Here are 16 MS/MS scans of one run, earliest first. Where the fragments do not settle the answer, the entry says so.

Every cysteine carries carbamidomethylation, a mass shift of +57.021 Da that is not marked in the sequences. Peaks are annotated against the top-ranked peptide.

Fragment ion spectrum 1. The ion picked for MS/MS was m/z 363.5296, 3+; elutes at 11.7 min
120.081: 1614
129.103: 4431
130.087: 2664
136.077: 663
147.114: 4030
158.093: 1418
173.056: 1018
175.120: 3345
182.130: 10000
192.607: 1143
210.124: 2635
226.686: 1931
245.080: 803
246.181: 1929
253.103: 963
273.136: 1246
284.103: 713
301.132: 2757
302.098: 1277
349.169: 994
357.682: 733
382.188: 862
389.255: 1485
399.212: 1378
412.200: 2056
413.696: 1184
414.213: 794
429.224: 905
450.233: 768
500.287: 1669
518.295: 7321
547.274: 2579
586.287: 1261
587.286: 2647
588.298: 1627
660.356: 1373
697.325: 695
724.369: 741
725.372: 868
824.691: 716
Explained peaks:
| m/z | ion |
|---|---|
| 129.103 | y1-H2O |
| 130.087 | y1-NH3 |
| 136.077 | imm. Y |
| 147.114 | y1 |
| 246.181 | y2 |
| 302.098 | int GDE |
| 349.169 | b6-NH3 2+ |
| 357.682 | b6 2+ |
| 399.212 | y7 2+ |
| 412.200 | b3-NH3 |
| 414.213 | int YHI |
| 429.224 | b3 |
| 547.274 | y5 |
| 660.356 | y6 |
| 697.325 | b6-NH3 |
Call: KYHIGDEVK
Est. probability: 99%
Other contenders: nothing close
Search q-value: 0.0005

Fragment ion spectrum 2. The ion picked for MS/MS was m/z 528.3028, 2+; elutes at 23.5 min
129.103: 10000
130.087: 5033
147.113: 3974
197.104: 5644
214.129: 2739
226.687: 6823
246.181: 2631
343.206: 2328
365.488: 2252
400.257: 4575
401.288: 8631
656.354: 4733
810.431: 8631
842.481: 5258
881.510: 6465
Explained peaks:
| m/z | ion |
|---|---|
| 129.103 | y1-H2O |
| 130.087 | y1-NH3 |
| 147.113 | y1 |
| 197.104 | b2-NH3 |
| 214.129 | b2 |
| 246.181 | y2 |
| 400.257 | y4 |
| 656.354 | b6 |
| 810.431 | b8 |
| 842.481 | y8 |
Call: GRPPTFPGVK
Est. probability: 90%
Other contenders: nothing close
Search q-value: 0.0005

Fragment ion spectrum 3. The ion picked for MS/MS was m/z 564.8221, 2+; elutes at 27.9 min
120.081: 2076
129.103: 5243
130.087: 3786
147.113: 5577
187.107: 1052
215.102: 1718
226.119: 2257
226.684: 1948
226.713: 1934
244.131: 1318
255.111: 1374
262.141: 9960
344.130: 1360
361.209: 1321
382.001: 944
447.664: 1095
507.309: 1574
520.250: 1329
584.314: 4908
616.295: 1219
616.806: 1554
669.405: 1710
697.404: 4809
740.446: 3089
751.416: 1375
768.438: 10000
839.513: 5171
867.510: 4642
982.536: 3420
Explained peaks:
| m/z | ion |
|---|---|
| 129.103 | y1-H2O |
| 130.087 | y1-NH3 |
| 147.113 | y1 |
| 187.107 | int VD-CO |
| 215.102 | int VD |
| 244.131 | y2-H2O |
| 255.111 | b2-NH3 |
| 262.141 | y2 |
| 361.209 | y3 |
| 507.309 | y9 2+ |
| 584.314 | b5 |
| 669.405 | a6 |
| 697.404 | b6 |
| 740.446 | a7 |
| 751.416 | b7-NH3 |
| 768.438 | b7 |
| 839.513 | a8 |
| 867.510 | b8 |
| 982.536 | b9 |
Call: DRVVNLAVDK
Est. probability: 99%
Other contenders: nothing close
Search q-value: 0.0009

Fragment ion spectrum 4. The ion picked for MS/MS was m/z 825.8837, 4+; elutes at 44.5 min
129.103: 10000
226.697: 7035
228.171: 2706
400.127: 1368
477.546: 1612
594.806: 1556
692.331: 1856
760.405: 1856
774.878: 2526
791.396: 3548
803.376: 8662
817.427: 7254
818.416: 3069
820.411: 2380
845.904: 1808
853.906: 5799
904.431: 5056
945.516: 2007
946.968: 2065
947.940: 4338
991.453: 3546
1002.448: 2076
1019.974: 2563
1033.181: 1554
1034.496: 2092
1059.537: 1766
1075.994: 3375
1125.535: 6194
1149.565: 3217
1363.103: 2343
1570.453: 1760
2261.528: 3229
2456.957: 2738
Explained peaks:
| m/z | ion |
|---|---|
| 594.806 | y12 2+ |
| 692.331 | b6 |
| 760.405 | y8 |
| 774.878 | y16 2+ |
| 791.396 | b7 |
| 803.376 | y17 2+ |
| 817.427 | y9 |
| 853.906 | y18 2+ |
| 904.431 | y19 2+ |
| 945.516 | y10 |
| 947.940 | y20 2+ |
| 991.453 | y21 2+ |
| 1019.974 | y22 2+ |
| 1059.537 | y11 |
| 1075.994 | y23-NH3 2+ |
| 1363.103 | b28 2+ |
Call: EKADFTVVAGDEGSSTTGGSSEENKGPSGSAVSR
Est. probability: 90%
Other contenders: nothing close
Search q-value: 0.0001

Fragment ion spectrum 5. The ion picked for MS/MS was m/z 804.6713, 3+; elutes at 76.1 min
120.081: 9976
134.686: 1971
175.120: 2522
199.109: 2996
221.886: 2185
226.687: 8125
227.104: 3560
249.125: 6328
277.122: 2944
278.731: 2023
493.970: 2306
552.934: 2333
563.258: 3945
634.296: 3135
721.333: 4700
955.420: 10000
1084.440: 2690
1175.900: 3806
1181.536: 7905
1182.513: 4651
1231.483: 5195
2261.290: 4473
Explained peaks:
| m/z | ion |
|---|---|
| 120.081 | imm. F |
| 175.120 | y1 |
| 199.109 | int EP-CO |
| 227.104 | int EP |
| 249.125 | a2 |
| 277.122 | b2 |
| 563.258 | y4 |
| 634.296 | y5 |
| 721.333 | y6 |
| 955.420 | y8 |
| 1084.440 | b10-H2O |
| 1181.536 | y10 |
| 1231.483 | b11 |
Call: FEGDASHETQEPESFSAWSDR
Est. probability: 90%
Other contenders: nothing close
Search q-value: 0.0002

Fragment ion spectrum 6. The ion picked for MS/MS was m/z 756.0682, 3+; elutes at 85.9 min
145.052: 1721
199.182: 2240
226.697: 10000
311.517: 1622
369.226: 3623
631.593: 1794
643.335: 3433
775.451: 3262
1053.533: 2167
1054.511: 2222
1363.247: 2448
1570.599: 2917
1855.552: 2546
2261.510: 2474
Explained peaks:
| m/z | ion |
|---|---|
| 369.226 | y3 |
| 775.451 | b7 |
| 1053.533 | y8 |
Call: APRPPKQPNVQDFQFFPPR
Est. probability: 60%
Other contenders: other (40%)

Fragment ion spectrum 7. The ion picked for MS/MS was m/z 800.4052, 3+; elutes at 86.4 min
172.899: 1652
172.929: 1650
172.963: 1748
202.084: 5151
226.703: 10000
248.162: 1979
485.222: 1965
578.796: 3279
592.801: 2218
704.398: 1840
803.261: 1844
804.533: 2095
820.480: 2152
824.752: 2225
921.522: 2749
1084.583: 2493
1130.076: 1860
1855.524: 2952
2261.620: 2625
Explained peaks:
| m/z | ion |
|---|---|
| 202.084 | b2 |
| 248.162 | y2 |
| 592.801 | b12 2+ |
| 820.480 | y8 |
| 921.522 | y9 |
| 1084.583 | y10 |
Call: SNAPVHIDVGGHMYTSSLATLTK
Est. probability: 90%
Other contenders: nothing close
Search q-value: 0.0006

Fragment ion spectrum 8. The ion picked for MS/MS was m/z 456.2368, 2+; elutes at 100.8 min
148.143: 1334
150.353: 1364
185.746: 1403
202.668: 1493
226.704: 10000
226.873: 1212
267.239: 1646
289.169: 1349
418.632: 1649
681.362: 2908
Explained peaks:
| m/z | ion |
|---|---|
| 681.362 | y5 |
Call: MVNEYKK
Est. probability: 60%
Other contenders: other (40%)

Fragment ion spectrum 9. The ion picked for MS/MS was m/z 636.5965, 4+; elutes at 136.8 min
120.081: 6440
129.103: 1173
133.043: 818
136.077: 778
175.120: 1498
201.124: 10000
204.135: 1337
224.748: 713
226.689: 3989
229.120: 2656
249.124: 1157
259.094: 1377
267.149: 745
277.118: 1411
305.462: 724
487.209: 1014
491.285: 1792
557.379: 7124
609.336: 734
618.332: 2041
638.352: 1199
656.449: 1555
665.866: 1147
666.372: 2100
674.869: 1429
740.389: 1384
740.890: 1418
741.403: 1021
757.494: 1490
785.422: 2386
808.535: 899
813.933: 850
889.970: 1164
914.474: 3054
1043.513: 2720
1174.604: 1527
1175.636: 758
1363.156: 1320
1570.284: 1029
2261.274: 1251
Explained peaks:
| m/z | ion |
|---|---|
| 120.081 | imm. F |
| 133.043 | imm. C(cam) |
| 175.120 | y1 |
| 249.124 | a2 |
| 277.118 | b2 |
| 557.379 | y5 |
| 609.336 | b11-H2O 2+ |
| 618.332 | b11 2+ |
| 656.449 | y6 |
| 665.866 | b12-H2O 2+ |
| 666.372 | b12-NH3 2+ |
| 674.869 | b12 2+ |
| 740.389 | b13 2+ |
| 740.890 | b13 2+ M+1 |
| 757.494 | y7 |
| 813.933 | b14 2+ |
Call: FESILPRPHASIMFCTVGVLLR
Est. probability: 90%
Other contenders: nothing close
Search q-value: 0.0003

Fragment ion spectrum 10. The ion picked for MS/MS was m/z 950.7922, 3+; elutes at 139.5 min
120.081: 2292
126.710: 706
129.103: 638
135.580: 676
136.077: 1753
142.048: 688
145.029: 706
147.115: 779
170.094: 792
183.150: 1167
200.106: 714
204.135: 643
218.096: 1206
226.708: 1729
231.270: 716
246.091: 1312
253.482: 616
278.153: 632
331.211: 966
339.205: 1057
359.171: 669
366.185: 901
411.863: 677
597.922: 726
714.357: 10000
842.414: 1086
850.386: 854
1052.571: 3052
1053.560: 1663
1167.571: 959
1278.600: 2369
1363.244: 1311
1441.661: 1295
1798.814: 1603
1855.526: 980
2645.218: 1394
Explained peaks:
| m/z | ion |
|---|---|
| 136.077 | imm. Y |
| 218.096 | a2 |
| 246.091 | b2 |
| 331.211 | y3 |
| 339.205 | int PLQ |
| 359.171 | b3 |
| 714.357 | y7 |
| 842.414 | y8 |
| 850.386 | b7 |
| 1167.571 | y11 |
| 1278.600 | b11 |
| 1441.661 | b12 |
| 1798.814 | b15 |
Call: NMLDGYRPSMLYIEDPLQPGNDVGR
Est. probability: 90%
Other contenders: nothing close
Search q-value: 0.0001

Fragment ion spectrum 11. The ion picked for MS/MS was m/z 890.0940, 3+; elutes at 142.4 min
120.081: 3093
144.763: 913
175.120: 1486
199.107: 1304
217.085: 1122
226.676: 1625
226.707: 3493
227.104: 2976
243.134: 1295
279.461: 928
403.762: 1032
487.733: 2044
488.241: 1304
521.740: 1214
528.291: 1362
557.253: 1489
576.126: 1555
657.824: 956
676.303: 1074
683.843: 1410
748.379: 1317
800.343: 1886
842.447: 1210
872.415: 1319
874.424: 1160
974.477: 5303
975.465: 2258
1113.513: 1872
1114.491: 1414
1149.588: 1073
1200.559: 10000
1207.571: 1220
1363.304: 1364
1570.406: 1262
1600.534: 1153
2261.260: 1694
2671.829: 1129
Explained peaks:
| m/z | ion |
|---|---|
| 175.120 | y1 |
| 243.134 | b2 |
| 487.733 | y8 2+ |
| 748.379 | y6 |
| 800.343 | b7 |
| 974.477 | y8 |
| 1113.513 | b10 |
| 1200.559 | y10 |
Call: IENEENAIEAIELPEPEAMELER
Est. probability: 90%
Other contenders: nothing close
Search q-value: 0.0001

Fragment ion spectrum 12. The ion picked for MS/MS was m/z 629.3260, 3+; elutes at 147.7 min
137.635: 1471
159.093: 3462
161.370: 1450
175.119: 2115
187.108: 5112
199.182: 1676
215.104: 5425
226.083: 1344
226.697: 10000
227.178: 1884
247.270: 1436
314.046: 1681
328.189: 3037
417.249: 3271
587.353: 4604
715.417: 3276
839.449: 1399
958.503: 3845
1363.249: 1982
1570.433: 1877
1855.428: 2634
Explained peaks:
| m/z | ion |
|---|---|
| 159.093 | imm. W |
| 175.119 | y1 |
| 187.108 | a2 |
| 199.182 | int LL-CO |
| 215.104 | b2 |
| 227.178 | int LL |
| 328.189 | b3 |
| 417.249 | y3 |
| 587.353 | y5 |
| 715.417 | y6 |
| 958.503 | y8 |
Call: DVLLTAWENEQAVIER
Est. probability: 90%
Other contenders: nothing close
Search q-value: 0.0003

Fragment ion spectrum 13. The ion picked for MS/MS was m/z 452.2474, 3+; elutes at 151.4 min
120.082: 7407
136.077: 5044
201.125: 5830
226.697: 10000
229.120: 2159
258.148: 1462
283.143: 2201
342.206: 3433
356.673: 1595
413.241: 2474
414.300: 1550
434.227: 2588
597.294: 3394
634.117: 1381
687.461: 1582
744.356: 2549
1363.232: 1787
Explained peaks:
| m/z | ion |
|---|---|
| 120.082 | imm. F |
| 136.077 | imm. Y |
| 201.125 | a2 |
| 229.120 | b2 |
| 258.148 | y2-H2O |
| 342.206 | b3 |
| 413.241 | b4 |
| 434.227 | y4 |
| 597.294 | y5 |
| 744.356 | y6 |
Call: DLLAVVFYGTEK
Est. probability: 99%
Other contenders: nothing close
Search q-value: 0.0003

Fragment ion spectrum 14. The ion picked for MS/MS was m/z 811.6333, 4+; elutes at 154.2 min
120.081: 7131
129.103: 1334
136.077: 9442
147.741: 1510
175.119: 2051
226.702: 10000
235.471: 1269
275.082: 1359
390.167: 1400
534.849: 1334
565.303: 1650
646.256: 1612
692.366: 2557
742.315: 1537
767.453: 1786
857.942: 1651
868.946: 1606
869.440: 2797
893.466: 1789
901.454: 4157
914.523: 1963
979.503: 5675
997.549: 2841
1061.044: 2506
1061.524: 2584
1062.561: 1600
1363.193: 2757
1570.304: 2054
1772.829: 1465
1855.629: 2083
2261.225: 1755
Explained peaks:
| m/z | ion |
|---|---|
| 120.081 | imm. F |
| 136.077 | imm. Y |
| 175.119 | y1 |
| 275.082 | b2 |
| 646.256 | b5 |
| 742.315 | b6-NH3 |
| 767.453 | y7 |
| 857.942 | y15 2+ |
| 901.454 | y16 2+ |
| 914.523 | y8 |
| 979.503 | y18 2+ |
| 1061.044 | y19 2+ |
Call: CNLEEISNYYGVSGFQTTEHFLTAVAHR
Est. probability: 90%
Other contenders: nothing close
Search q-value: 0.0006

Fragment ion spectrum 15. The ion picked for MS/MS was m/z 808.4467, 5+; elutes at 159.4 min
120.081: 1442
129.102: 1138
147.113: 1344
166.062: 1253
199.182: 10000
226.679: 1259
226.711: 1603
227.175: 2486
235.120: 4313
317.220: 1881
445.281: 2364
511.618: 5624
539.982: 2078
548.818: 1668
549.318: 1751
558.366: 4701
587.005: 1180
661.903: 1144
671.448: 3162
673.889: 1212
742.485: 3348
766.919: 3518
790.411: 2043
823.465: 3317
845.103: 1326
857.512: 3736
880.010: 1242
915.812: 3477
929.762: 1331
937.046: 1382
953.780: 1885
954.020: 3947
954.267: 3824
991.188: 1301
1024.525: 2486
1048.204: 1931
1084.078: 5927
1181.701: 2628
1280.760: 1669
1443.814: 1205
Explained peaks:
| m/z | ion |
|---|---|
| 129.102 | y1-H2O |
| 147.113 | y1 |
| 199.182 | a2 |
| 227.175 | b2 |
| 235.120 | int PH |
| 317.220 | y3 |
| 445.281 | y4 |
| 558.366 | y5 |
| 587.005 | b16 3+ |
| 661.903 | b12 2+ |
| 671.448 | y6 |
| 742.485 | y7 |
| 857.512 | y8 |
| 880.010 | b16 2+ |
| 991.188 | b27 3+ |
| 1084.078 | y20 2+ |
| 1181.701 | y12 |
| 1280.760 | y13 |
| 1443.814 | y14 |
Call: LIPHQVVTHLLALHADIPETCVHYVGGPLDALIQGLK
Est. probability: 90%
Other contenders: nothing close
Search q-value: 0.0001

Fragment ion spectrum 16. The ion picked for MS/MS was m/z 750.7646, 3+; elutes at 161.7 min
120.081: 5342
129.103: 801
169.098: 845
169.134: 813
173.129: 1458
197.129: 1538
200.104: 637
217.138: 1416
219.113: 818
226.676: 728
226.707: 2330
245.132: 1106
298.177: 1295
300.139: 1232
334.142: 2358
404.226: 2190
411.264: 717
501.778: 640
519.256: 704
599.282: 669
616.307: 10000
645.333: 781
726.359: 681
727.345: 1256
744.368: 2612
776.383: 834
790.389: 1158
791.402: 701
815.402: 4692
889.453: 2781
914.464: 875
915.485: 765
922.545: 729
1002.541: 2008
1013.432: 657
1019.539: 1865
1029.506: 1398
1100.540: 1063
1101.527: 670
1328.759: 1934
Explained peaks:
| m/z | ion |
|---|---|
| 120.081 | imm. F |
| 129.103 | y1-H2O |
| 169.134 | a2 |
| 197.129 | b2 |
| 922.545 | b9 |
| 1019.539 | y8 |
| 1328.759 | y11 |
Call: VPAMLPSLLPVLPEKLFEEK
Est. probability: 60%
Other contenders: other (40%)
Probable co-eluting peptide: MLIAM(ox)VDVIFADVAQPDQTR, 3+, precursor 750.38. Ions: b2 245.132, y3 404.226, y4 519.256, y5 616.307, y6 744.368, b7 790.389, y7 815.402, b8 889.453, y8 914.464, b9 1002.541, y10 1100.540

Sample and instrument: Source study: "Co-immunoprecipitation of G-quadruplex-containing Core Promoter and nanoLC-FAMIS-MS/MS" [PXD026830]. Sample organism: Homo sapiens. Sample conditions: strain: HEK293T; material: nuclear extract; extract: pull-down with biotinylated G4-containing core promoter DNA; treatment: vehicle (DMSO). The peptides come from proteins digested with trypsin. MS/MS on Orbitrap Exploris 480, fragmentation by HCD.